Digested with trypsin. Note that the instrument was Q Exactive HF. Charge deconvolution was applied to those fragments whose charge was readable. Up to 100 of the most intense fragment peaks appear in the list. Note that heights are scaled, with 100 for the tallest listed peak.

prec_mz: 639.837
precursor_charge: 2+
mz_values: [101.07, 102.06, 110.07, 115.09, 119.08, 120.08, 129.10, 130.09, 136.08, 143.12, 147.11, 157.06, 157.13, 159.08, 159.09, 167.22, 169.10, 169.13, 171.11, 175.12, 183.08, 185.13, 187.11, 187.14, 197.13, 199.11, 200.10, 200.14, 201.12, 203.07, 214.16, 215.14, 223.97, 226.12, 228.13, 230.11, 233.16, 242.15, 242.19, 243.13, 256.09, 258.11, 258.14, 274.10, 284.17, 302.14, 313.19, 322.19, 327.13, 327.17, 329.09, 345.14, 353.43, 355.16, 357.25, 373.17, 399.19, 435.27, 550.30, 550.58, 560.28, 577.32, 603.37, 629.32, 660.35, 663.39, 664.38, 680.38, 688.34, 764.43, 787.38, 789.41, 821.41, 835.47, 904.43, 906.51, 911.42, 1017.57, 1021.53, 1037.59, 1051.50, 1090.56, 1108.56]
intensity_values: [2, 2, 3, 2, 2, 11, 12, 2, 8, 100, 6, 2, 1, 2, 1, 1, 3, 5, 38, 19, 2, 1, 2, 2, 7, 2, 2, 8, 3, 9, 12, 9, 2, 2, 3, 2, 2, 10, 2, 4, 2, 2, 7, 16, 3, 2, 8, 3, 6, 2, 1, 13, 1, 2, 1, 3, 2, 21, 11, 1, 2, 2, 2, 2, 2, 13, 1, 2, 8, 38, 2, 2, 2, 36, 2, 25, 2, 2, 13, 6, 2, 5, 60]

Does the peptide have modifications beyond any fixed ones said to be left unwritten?
Negative.

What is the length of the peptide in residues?
Residues: 12.

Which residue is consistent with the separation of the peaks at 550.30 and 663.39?
The gap amounts to 113.09; the matching residue is leucine or isoleucine (L/I) at residue mass 113.08.

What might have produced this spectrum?
1) AVSDAATLDLFR - very high, 99%

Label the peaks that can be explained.
175.12,y1
322.19,y2
435.27,y3
550.30,y4
663.39,y5
764.43,y6
835.47,y7
906.51,y8
1021.53,y9
1108.56,y10
171.11,b2
258.14,b3
373.17,b4
1090.56,y10-H2O
355.16,b4-H2O
143.12,a2
169.10,int. VS-H2O
187.11,int. VS
187.14,int. TL-CO
197.13,int. TL-H2O
203.07,int. SD
215.14,int. TL
256.09,int. SDA-H2O
258.11,int. DAA
274.10,int. SDA
302.14,int. VSD
345.14,int. SDAA
120.08,imm. F

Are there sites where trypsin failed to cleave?
Missed cleavages: none.

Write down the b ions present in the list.
b2, b3 and b4.

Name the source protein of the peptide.
Nucleolar protein 58 (BJF96_g482, A0A2J8EIN3), residues 109 to 120.

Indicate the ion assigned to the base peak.
You are looking at a2 at m/z 143.12, which corresponds to the first 2 residues (AV), charge 1+, minus CO.